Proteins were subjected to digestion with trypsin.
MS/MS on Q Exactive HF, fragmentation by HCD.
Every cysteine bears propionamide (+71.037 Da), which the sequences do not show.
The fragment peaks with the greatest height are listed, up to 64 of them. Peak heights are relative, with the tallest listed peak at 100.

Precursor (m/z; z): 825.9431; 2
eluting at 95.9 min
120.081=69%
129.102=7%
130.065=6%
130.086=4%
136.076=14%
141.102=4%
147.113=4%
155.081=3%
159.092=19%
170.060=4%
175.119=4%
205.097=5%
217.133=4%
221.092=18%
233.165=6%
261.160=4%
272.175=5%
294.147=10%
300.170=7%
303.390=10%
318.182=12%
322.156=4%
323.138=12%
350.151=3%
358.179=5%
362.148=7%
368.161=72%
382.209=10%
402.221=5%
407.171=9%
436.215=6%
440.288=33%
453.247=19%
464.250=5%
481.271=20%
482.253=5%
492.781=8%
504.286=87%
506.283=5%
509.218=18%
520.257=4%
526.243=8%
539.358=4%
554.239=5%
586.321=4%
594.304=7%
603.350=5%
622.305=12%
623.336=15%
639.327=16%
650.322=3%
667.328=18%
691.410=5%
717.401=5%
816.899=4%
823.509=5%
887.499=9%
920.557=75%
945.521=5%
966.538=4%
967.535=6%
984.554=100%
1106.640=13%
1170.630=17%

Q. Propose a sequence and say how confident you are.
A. {"YGFLWPGLNVPLM[Oxidation]K": "confident, 99%"}

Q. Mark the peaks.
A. 120.081: immonium F, 129.102: y1-H2O, 130.086: y1-NH3, 136.076: immonium Y, 147.113: y1, 155.081: int PG, 159.092: immonium W, 205.097: int GF, 221.092: b2, 233.165: int FL-CO, 261.160: int FL, 272.175: int LW-CO, 294.147: y2, 300.170: int LW, 318.182: int GFL, 350.151: b3-H2O, 358.179: int PLM[Oxidation], 368.161: b3, 382.209: int PGLN, 440.288: y4-CH4SO, 492.781: y9^2, 504.286: y4, 539.358: y5-CH4SO, 586.321: y5-NH3, 603.350: y5, 639.327: a5, 667.328: b5, 717.401: y6, 823.509: y8-CH4SO, 887.499: y8, 920.557: y9-CH4SO, 967.535: y9-NH3, 984.554: y9, 1106.640: y10-CH4SO, 1170.630: y10

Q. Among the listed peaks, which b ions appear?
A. b2, b3 and b5.